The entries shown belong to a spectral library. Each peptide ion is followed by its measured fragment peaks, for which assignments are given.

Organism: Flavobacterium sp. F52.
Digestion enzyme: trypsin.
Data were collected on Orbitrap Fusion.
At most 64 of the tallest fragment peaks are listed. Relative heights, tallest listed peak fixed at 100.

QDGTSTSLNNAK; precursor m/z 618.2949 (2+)
200.139	9	y2-H2O
228.125	9	?
283.102	14	b3-H2O
321.117	11	?
338.144	10	?
338.188	9	?
341.109	13	?
358.137	11	?
385.136	33	b4-NH3
399.709	11	?
401.217	9	?
443.699	12	?
446.234	12	y4
457.665	15	?
463.114	11	?
492.240	11	?
493.651	15	?
511.247	11	?
517.188	12	?
523.730	10	?
535.752	11	?
536.202	14	?
536.922	15	?
538.257	13	?
545.343	9	?
548.774	12	?
550.201	9	?
553.762	10	?
556.203	9	?
559.310	11	y5
560.323	16	?
561.793	12	?
562.300	16	?
577.813	11	?
588.744	11	?
590.320	10	?
591.771	12	?
599.797	10	?
600.781	22	?
603.290	11	?
609.287	100	p-H2O²⁺
610.253	19	?
610.302	23	?
610.314	12	?
611.200	10	?
621.270	9	?
646.347	37	y6
648.344	12	?
651.348	9	?
659.272	18	?
668.320	12	?
672.293	11	?
717.217	10	?
723.258	11	?
744.425	10	?
747.395	31	y7
798.397	10	?
834.430	80	y8
869.390	14	?
899.414	10	?
935.476	29	y9
992.509	18	y10
1003.463	10	?
1024.543	12	?
P(correct): 99%